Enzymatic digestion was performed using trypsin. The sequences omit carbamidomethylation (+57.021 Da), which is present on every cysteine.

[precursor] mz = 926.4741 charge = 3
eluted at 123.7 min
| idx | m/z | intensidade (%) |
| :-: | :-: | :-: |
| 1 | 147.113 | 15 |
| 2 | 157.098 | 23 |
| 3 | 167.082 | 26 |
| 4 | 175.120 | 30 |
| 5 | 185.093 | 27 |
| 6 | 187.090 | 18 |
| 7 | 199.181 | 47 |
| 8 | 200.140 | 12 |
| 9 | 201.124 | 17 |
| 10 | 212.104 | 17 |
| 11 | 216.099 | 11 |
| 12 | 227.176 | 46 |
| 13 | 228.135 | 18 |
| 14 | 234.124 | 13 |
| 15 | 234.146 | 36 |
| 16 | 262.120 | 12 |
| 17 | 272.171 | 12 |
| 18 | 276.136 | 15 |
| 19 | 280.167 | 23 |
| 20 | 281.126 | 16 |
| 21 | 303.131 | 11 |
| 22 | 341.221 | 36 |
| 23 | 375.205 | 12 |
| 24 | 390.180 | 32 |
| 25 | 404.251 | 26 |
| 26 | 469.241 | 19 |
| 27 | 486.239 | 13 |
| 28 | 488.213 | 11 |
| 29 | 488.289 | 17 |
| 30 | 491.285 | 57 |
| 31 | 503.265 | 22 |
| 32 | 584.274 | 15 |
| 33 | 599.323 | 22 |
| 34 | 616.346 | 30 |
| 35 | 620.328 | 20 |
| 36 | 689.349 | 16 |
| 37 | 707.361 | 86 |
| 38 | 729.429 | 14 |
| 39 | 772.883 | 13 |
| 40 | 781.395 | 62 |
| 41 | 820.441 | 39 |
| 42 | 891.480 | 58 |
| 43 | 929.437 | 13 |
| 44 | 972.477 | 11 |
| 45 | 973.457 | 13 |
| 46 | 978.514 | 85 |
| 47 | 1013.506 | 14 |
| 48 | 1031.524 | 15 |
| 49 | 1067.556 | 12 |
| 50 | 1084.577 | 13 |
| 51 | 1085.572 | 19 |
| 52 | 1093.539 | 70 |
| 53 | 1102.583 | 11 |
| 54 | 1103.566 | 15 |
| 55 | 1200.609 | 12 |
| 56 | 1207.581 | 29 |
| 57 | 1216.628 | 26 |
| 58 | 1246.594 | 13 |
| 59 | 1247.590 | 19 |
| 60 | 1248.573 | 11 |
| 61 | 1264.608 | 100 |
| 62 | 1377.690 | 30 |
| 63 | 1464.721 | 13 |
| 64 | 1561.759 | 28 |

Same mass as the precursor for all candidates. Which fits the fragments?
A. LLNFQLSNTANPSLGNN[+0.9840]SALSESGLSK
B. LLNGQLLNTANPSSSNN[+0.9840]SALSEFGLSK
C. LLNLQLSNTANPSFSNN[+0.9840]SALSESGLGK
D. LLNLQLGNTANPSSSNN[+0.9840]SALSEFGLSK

A, LLNFQLSNTANPSLGNN[+0.9840]SALSESGLSK. How many b and y ions does each candidate match? 24 for A, 5 for B, 4 for C and 5 for D.

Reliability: 98%
Peaks accounted for: y1 = 147.11, y2 = 234.15, y4 = 404.25, y5 = 491.29, y6 = 620.33, y7 = 707.36, y8 = 820.44, y9 = 891.48, y10 = 978.51, y11 = 1093.54, y12 = 1207.58, y13 = 1264.61, y14 = 1377.69, y14 2+ = 689.35, y15 = 1464.72, y16 = 1561.76, y16 2+ = 781.40, b2 = 227.18, b3 = 341.22, b4 = 488.29, b5 = 616.35, b6 = 729.43, b10 = 1102.58, b11 = 1216.63, y13-H2O = 1246.59, y13-NH3 = 1247.59, y16-NH3 2+ = 772.88, y20-H2O 2+ = 972.48, b5-NH3 = 599.32, b10-H2O = 1084.58, b10-NH3 = 1085.57, a2 = 199.18, internal PS-CO = 157.10, internal PS-H2O = 167.08, internal PS = 185.09, internal LN-CO = 200.14, internal LS = 201.12, internal NP = 212.10, internal NT = 216.10, internal LN = 228.14, internal NF-CO = 234.12, internal NF = 262.12, internal FQ = 276.14, internal SNT = 303.13, internal LNF = 375.21, internal NFQ = 390.18, internal PSLGN = 469.24, internal LNFQ = 503.27